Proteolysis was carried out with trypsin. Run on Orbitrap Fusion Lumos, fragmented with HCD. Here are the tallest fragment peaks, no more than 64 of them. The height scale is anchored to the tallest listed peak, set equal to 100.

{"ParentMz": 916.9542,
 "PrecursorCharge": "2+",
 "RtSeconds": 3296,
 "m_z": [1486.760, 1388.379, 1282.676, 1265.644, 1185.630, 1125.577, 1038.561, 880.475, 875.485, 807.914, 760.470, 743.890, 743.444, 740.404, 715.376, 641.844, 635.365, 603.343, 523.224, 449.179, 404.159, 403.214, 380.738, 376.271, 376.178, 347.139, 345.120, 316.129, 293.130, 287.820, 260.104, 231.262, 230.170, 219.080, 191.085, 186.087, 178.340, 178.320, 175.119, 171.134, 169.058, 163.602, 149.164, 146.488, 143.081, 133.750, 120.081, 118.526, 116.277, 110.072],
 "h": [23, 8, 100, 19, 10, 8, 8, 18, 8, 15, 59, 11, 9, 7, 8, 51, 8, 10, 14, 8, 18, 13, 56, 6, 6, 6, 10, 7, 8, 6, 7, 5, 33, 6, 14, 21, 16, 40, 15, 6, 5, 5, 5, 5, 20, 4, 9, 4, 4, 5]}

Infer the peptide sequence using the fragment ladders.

Since the precursor at m/z 916.9542 has charge 2+, its neutral mass is 1831.894 Da.

From a start of water plus a proton (19.018), the y ions read from the C-terminal end:
y1 175.119: +156.101 = R
y3 403.214: +228.095 = possibly D + L/I, or E + V, or M + P, or N + N
y4 760.470: +357.256 = K(+229.16)
y5 875.485: +115.015 = D
y6 1038.561: +163.076 = Y
y7 1185.630: +147.069 = F
y8 1282.676: +97.046 = P
y10 1486.760: +204.084 = possibly F + G
End of the y ladder to MH+: 346.14 = a stretch that the mass alone does not identify

Reading the b ions from the N-terminus, with a proton (1.007) as the start:
b2 219.080: +218.073 = possibly A + M(+15.99), or M + S
b3 347.139: +128.059 = Q
b4 404.159: +57.020 = G

b 404.159 plus y 1282.676 differs from the neutral mass plus two protons by 147.07 = F

Putting the steps together: <218.073>QGFPFYDK[TMT6plex]<228.095>R. This is not a full sequence.

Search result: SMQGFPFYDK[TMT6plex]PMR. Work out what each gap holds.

- SM: calculated 218.073, observed 218.073
- PM: calculated 228.093, observed 228.095
Its calculated mass is 1831.895 Da, and the precursor gives 1831.894.

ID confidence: confident
Peak annotations:
F immonium: 120.081
y1: 175.119
internal-QG: 186.087
a2: 191.085
b2: 219.080
tag ion: 230.170
b3: 347.139
y3: 403.214
b4: 404.159
y8(2+): 641.844
y9(2+): 715.376
y4-NH3: 743.444
y10(2+): 743.890
y4: 760.470
y11(2+): 807.914
y5: 875.485
internal-PFYDK[TMT6plex]: 880.475
y6: 1038.561
y7: 1185.630
y8-NH3: 1265.644
y8: 1282.676
y10: 1486.760